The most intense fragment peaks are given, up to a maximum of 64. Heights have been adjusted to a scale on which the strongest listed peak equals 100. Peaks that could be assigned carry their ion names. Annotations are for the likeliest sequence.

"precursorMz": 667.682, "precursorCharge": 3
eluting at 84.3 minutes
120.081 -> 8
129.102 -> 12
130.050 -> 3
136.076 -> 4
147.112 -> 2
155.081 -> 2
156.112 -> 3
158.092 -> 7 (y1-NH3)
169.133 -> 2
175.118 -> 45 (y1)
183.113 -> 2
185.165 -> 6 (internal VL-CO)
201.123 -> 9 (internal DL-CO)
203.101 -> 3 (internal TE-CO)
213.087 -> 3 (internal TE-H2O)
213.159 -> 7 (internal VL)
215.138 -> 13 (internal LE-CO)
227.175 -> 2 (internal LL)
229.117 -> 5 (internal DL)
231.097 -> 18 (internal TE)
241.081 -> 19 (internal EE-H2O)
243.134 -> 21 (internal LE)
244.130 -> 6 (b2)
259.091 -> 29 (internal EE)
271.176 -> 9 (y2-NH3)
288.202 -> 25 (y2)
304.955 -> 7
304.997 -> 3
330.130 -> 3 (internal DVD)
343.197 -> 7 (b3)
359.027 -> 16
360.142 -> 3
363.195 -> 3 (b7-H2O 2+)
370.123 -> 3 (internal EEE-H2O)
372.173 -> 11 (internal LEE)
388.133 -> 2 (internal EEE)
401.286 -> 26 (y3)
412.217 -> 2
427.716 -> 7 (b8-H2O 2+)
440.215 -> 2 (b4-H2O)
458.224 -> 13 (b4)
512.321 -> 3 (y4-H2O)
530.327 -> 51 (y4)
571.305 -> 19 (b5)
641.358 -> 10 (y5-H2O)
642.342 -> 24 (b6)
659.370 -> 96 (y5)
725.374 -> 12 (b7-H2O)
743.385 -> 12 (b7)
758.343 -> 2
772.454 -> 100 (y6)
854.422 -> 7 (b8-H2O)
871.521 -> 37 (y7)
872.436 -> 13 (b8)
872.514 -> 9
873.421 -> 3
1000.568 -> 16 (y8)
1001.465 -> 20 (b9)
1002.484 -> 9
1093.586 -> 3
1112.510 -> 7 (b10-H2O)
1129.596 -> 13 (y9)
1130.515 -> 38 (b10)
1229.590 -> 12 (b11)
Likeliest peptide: KDVDLATEEEVLEELLR - secure
Modifications: none
Elemental formula: C86H145N21O33
Neutral mass: 2000.024 Da

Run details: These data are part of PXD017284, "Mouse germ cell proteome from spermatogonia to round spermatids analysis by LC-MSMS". The sample is from Mus musculus. The sample: material: male germ cells; fraction: fraction 1. Enzyme: trypsin. Fragmentation by HCD; spectra measured on Q Exactive HF.